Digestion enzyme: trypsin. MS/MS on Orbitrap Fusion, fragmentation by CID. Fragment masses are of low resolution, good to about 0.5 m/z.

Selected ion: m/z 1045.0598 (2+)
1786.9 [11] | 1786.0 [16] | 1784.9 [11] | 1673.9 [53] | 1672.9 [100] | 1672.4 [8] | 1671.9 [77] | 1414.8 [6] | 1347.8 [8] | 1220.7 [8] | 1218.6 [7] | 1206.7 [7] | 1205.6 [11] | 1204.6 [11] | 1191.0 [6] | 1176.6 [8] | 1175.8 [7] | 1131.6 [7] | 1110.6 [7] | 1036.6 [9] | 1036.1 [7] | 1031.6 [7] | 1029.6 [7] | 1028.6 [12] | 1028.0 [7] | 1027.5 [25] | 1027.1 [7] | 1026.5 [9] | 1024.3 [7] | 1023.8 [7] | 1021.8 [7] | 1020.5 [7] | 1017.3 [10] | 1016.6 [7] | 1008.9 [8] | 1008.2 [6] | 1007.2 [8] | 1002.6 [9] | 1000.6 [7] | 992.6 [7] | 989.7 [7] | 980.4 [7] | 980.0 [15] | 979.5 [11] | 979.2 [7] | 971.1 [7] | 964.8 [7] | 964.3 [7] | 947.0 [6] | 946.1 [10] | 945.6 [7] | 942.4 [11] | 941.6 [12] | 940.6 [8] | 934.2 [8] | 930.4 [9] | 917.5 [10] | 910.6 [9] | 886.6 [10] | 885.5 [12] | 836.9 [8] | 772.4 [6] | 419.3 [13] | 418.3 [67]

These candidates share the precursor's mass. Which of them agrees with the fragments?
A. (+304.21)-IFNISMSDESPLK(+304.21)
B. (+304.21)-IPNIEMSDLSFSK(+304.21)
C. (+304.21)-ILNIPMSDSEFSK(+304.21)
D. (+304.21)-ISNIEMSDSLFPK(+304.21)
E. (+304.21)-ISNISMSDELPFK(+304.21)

Option B, (+304.21)-IPNIEMSDLSFSK(+304.21). Series b and y, matched ions: 4 for A, 10 for B, 4 for C, 4 for D and 3 for E.

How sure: very strong, 98%
Peak annotations:
* 772.4 = y4
* 885.5 = y5
* 1000.6 = y6
* 1218.6 = y8
* 1347.8 = y9
* 1671.9 = y12
* 418.3 = b1
* 1002.6 = b6
* 1204.6 = b8
* 1036.1 = precursor-H2O 2+
* 419.3 = b1 isotope
* 1205.6 = b8 isotope